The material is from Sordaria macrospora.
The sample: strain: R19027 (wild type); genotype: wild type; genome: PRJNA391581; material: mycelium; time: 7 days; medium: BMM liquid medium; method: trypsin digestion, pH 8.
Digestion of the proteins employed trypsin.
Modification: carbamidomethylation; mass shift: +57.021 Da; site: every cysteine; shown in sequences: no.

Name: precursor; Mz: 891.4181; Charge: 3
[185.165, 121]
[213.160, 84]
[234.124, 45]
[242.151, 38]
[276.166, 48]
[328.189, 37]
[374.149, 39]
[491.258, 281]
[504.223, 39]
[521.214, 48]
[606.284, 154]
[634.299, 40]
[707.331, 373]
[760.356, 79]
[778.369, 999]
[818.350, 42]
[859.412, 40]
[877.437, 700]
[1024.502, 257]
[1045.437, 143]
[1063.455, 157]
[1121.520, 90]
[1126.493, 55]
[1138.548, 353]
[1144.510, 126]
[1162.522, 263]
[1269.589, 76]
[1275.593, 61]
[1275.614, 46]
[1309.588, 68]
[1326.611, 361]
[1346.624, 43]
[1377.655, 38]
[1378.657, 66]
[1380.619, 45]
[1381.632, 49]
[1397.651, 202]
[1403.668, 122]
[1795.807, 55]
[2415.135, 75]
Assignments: 276.17 (y(2)+), 491.26 (y(4)+), 606.28 (y(5)+), 707.33 (y(6)+), 778.37 (y(7)+), 877.44 (y(8)+), 1024.50 (y(9)+), 1138.55 (y(10)+), 1269.59 (y(11)+), 1326.61 (y(12)+), 1397.65 (y(13)+), 213.16 (b(2)+), 328.19 (b(3)+), 818.35 (b(9)+), 1063.46 (b(12)+), 1162.52 (b(13)+), 1275.61 (b(14)+), 1403.67 (b(16)+), 1795.81 (b(19)+), 760.36 (y(7)-H2O+), 1121.52 (y(10)-NH3+), 1309.59 (y(12)-NH3+), 1380.62 (y(13)-NH3+), 1045.44 (b(12)-H2O+), 1144.51 (b(13)-H2O+), 185.17 (a(2)+), 242.15 (internal IAG), 374.15 (internal AGMN), 1381.63 (y(13)-NH3+ iso1)
Candidates, best first:
  VLDSN(deam)GSGSTSGVIAGMNFVATDSQTR, 90%
PTMs: deamidation on N5
Elemental formula: C109H178N32O44S
Mass error: -2.6 ppm
Intensity explained: 91%
Bond coverage: 16 of 26
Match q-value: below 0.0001
From protein: Cuticle-degrading protease (SMACR_06932, A0A8S8ZX94)
Residues: 206-232
Organism: Sordaria macrospora
Neutral mass: 2671.232 Da